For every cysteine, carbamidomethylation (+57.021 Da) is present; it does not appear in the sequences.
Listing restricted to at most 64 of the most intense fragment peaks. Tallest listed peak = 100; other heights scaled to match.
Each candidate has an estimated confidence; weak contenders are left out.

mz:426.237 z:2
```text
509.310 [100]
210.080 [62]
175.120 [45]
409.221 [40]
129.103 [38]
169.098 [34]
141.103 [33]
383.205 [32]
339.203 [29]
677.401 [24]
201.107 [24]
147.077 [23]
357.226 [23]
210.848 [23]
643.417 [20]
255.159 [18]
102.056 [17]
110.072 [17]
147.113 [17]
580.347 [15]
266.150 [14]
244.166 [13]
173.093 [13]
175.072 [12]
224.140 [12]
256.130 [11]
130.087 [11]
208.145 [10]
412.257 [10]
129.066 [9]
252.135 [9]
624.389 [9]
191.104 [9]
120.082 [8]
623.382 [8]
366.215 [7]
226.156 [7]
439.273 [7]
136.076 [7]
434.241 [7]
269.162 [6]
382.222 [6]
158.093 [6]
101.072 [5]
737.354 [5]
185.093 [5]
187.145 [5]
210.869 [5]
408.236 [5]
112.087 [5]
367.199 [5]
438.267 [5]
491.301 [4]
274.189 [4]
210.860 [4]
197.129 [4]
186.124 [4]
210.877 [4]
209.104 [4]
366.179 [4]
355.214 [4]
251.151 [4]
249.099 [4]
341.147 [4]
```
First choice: SSPAPPAPK - 0.99
Mods: none
Formula: C38H62N10O12
Calculated mass: 850.4549 Da
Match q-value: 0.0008
Source protein: Small ribosomal subunit protein mS23 (mRpS23, Q8IP62)
Organism: Drosophila melanogaster
Observed mass: 850.459 Da
Ion assignments: y1-H2O at 129.103, y1-NH3 at 130.087, a2 at 147.077, y1 at 147.113, b2 at 175.072, y2-H2O at 226.156, y2 at 244.166, y5++ at 255.159, int SPA at 256.130, int PAP at 266.150, y7++ at 339.203, y4 at 412.257, int PAPPA at 434.241, y5 at 509.310, y6 at 580.347, y7 at 677.401

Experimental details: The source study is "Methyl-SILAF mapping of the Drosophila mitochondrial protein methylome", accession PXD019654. Sampled organism(s): Drosophila melanogaster. The proteins were cleaved with trypsin. The spectra were recorded with HCD fragmentation.